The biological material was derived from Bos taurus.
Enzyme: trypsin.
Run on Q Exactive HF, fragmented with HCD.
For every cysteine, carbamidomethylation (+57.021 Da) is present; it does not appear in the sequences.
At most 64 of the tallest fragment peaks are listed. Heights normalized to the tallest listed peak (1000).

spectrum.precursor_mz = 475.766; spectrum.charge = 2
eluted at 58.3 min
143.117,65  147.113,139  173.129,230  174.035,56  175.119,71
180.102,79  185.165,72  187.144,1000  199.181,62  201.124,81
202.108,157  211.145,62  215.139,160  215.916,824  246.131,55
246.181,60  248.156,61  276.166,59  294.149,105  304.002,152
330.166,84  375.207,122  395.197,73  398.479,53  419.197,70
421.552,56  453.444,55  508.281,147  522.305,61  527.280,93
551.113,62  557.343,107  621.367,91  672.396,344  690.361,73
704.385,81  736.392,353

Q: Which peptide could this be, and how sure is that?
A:
1. TLDLLTM(ox)K | very strong

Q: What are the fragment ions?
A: a2 = 187.144, y6 = 736.392, y6-CH4SO = 672.396, b2 = 215.139, y4 = 508.281, y1 = 147.113, y2 = 294.149, y5 = 621.367, b3 = 330.166, y3 = 395.197, y4-NH3++ = 246.131

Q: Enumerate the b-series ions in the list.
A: b2 and b3.